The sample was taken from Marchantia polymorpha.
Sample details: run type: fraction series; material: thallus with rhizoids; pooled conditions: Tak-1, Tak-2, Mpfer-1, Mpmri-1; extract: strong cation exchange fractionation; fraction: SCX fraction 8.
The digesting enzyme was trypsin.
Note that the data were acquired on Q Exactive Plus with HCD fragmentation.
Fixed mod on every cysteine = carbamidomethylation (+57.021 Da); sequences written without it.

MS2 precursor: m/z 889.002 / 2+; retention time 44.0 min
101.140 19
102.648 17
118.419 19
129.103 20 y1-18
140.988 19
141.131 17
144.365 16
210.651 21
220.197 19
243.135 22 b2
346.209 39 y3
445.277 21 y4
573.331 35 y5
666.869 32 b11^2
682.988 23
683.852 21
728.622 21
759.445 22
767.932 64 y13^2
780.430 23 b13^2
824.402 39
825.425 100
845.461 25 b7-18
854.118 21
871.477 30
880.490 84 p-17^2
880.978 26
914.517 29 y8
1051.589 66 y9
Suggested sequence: IELQNKHEVIQVQAK
ID confidence: very strong
Chemical formula: C78H133N23O24
Theoretical neutral mass: 1775.9894 Da
Matched intensity: 51%
Bond coverage: 7 of 14
Precursor neutral mass: 1775.989 Da